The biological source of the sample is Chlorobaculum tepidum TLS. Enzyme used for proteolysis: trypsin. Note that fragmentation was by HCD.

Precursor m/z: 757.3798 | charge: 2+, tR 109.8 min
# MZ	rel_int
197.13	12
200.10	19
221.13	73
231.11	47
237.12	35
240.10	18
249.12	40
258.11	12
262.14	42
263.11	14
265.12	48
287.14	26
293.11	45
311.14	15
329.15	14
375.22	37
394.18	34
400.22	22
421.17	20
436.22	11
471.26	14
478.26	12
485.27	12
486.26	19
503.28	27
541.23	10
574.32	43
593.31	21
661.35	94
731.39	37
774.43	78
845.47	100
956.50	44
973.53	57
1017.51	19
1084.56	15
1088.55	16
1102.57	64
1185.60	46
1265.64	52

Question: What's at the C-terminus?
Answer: Lysine (K).

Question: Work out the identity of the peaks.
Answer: y2 +DK (262.14), y3 +I (375.22), y4 +Q (503.28), y5 +A (574.32), y6 +S (661.35), y7 +L (774.43), y8 +A (845.47), y9 +Q (973.53), y10 +E (1102.57), y11 +Y (1265.64), b2 +FT (249.12), b4 +YE (541.23), y4-H2O (485.27), y4-NH3 (486.26), y9-NH3 (956.50), y9-H2O²⁺ (478.26), y10-H2O (1084.56), b2-H2O (231.11), b3-H2O (394.18), a2 (221.13), internal QA (200.10), internal TY-CO (237.12), internal EQ-H2O (240.10), internal EQ (258.11), internal TY (265.12), internal SAQ (287.14), internal YE (293.11), internal EQA-H2O (311.14), internal EQA (329.15), internal QALS (400.22), internal YEQ (421.17)

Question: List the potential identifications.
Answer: FTYEQALSAQIDK
Assignment confidence: 0.99
Probable second peptide in the scan: LTIPAGTQPNTMLR/2 at m/z 756.91, with y6 (731.39), y9 (1017.51), y10 (1088.55), y11 (1185.60)